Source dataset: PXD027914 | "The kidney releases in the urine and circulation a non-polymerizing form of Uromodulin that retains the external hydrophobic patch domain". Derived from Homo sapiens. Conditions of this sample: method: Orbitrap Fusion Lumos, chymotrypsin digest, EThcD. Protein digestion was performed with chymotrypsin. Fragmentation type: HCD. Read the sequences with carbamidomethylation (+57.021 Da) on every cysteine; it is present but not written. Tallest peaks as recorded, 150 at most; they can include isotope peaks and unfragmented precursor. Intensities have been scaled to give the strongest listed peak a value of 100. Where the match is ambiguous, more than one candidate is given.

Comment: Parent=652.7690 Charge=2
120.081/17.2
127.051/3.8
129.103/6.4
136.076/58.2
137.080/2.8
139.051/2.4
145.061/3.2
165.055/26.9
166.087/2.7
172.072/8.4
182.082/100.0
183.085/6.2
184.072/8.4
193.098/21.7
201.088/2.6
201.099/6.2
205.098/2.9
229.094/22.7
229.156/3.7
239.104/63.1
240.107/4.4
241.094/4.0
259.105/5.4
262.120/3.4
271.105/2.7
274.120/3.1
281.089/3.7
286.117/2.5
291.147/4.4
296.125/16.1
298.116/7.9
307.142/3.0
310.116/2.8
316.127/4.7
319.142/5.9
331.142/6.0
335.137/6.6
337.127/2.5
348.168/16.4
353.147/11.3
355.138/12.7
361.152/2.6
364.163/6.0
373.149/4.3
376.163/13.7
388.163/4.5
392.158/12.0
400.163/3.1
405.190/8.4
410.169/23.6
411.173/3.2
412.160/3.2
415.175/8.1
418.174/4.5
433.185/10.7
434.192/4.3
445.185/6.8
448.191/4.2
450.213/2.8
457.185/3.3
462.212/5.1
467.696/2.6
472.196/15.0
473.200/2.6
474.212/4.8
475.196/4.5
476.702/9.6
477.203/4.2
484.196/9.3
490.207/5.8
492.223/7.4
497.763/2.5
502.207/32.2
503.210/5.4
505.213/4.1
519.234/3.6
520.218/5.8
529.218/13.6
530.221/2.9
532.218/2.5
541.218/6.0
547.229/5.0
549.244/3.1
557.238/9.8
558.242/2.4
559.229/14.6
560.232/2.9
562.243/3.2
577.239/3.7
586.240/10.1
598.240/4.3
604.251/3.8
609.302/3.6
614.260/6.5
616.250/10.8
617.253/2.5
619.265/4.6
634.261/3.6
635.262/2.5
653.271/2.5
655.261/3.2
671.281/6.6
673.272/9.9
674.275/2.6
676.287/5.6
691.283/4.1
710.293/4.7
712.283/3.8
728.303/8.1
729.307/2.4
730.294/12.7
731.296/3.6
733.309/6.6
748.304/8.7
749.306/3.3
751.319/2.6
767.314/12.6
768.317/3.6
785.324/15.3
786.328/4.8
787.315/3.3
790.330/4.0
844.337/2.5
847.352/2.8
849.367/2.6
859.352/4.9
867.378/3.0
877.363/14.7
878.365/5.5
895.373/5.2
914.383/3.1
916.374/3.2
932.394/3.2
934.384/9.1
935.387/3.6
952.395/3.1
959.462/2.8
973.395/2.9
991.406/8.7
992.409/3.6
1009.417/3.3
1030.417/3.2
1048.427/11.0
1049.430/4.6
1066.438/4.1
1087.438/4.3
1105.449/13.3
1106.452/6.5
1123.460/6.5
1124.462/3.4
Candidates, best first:
- GSGGGGFGGGGFGGGGY, probability 0.99
PTMs: none; Formula: C56H73N17O20; Theoretical neutral mass: 1303.5218 Da; Precursor error: +1.3 ppm; Cleavages seen: 14 of 16; Protein match: Keratin, type II cytoskeletal 1 (KRT1, P04264); Protein's organism: Homo sapiens; Observed mass: 1303.523 Da; Residues the ladder does not order: G1-S2
Assigned peaks: 120.081 -> Imm-F, 127.051 -> b2-H2O, 136.076 -> Imm-Y, 137.080 -> Imm-Y iso1, 145.061 -> b2, 172.072 -> internal GGG, 182.082 -> y1, 183.085 -> y1 iso1, 184.072 -> b3-H2O, 205.098 -> internal GF, 229.094 -> internal GGGG, 239.104 -> y2, 240.107 -> y2 iso1, 241.094 -> b4-H2O, 259.105 -> b4, 262.120 -> internal GGF, 296.125 -> y3, 298.116 -> b5-H2O, 316.127 -> b5, 319.142 -> internal GGGF, 335.137 -> y4-H2O, 353.147 -> y4, 355.138 -> b6-H2O, 373.149 -> b6, 410.169 -> y5, 411.173 -> y5 iso1, 492.223 -> a7, 502.207 -> b7-H2O, 503.210 -> b7-H2O iso1, 520.218 -> b7, 549.244 -> a8, 557.238 -> y6, 558.242 -> y6 iso1, 559.229 -> b8-H2O, 560.232 -> b8-H2O iso1, 577.239 -> b8, 614.260 -> y7, 616.250 -> b9-H2O, 617.253 -> b9-H2O iso1, 634.261 -> b9, 635.262 -> b9 iso1, 671.281 -> y8, 673.272 -> b10-H2O, 674.275 -> b10-H2O iso1, 691.283 -> b10, 728.303 -> y9, 729.307 -> y9 iso1, 730.294 -> b11-H2O, 731.296 -> b11-H2O iso1, 748.304 -> b11, 749.306 -> b11 iso1, 785.324 -> y10, 786.328 -> y10 iso1, 867.378 -> a12, 877.363 -> b12-H2O, 878.365 -> b12-H2O iso1, 895.373 -> b12, 932.394 -> y11, 934.384 -> b13-H2O, 935.387 -> b13-H2O iso1, 952.395 -> b13, 991.406 -> b14-H2O, 992.409 -> b14-H2O iso1, 1009.417 -> b14, 1048.427 -> b15-H2O, 1049.430 -> b15-H2O iso1, 1066.438 -> b15, 1105.449 -> b16-H2O, 1106.452 -> b16-H2O iso1, 1123.460 -> b16, 1124.462 -> b16 iso1